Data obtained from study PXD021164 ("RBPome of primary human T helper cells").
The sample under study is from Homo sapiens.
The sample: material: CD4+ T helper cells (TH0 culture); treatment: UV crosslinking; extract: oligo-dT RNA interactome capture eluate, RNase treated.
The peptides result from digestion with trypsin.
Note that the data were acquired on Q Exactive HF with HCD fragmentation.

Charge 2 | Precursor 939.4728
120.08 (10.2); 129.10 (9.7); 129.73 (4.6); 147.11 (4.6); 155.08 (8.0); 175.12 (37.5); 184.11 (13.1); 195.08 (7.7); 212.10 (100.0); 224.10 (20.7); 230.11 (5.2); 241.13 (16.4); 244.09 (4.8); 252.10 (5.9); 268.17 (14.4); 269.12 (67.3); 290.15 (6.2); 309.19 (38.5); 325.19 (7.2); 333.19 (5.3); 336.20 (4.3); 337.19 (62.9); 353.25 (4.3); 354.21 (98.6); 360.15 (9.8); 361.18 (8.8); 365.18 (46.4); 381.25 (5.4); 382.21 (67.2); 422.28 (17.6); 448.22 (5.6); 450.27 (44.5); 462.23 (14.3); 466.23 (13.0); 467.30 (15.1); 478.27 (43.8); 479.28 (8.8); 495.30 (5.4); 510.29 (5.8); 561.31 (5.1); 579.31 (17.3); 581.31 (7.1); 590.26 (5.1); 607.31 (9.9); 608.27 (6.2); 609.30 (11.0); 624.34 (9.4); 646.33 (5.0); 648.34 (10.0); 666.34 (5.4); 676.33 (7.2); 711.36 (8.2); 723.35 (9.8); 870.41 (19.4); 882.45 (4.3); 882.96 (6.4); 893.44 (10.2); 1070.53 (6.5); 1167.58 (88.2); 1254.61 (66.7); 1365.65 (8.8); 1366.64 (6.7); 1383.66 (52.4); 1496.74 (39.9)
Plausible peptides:
* [+57.0215]-GPGLLESPSIFNFTADR (likely, 70%)
Interpreted peaks: b2 212.10; a4 354.21; y10 1167.58; b3 269.12; b4 382.21; y11 1254.61; y12 1383.66; y13 1496.74; y1 175.12; y7 870.41; a3 241.13; a5 467.30; int(PGL) 268.17; y4 462.23; a2 184.11; y5 609.30; imm. F 120.08; y6 723.35; b6 624.34; y12-H2O 1365.65; y3 361.18; b7 711.36; int(PG) 155.08; y12-NH3 1366.64; y9 1070.53; y2 290.15; int(PGLLE) 510.29; int(PGLL) 381.25; b5 495.30; y16^2+ 882.45